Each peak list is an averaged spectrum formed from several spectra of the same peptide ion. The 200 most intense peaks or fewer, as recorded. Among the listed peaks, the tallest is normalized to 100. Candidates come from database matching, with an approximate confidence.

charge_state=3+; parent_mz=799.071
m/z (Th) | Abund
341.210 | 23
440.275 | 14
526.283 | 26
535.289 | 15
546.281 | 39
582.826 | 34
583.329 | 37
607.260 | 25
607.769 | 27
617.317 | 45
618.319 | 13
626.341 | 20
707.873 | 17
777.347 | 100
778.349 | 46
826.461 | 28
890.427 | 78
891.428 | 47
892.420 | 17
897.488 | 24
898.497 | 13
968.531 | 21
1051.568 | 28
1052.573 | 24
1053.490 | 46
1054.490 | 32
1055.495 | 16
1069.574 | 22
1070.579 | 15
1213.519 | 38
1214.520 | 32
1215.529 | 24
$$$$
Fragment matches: 341.210 b3, 440.275 b4, 546.281 y5, 607.260 y10(2+), 607.769 y10(2+) iso1, 617.317 y6, 618.319 y6 iso1, 777.347 y7, 778.349 y7 iso1, 826.461 b8, 890.427 y8, 891.428 y8 iso1, 892.420 y16(2+), 897.488 b9, 898.497 b9 iso1, 968.531 b10, 1051.568 b11-H2O, 1052.573 b11-H2O iso1, 1053.490 y9, 1054.490 y9 iso1, 1055.495 y9 iso2, 1069.574 b11, 1070.579 b11 iso1, 1213.519 y10, 1214.520 y10 iso1, 1215.529 y10 iso2
Suggested sequence: LLNVGDTLAATLC[Carbamidomethyl]YIC[Carbamidomethyl]AGNIDK
Match confidence: 0.99
Elemental formula: C103H171N27O34S2
Share of listed intensity explained: 85%

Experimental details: The sample was prepared from Zea mays. Ion dissociation was performed by CID.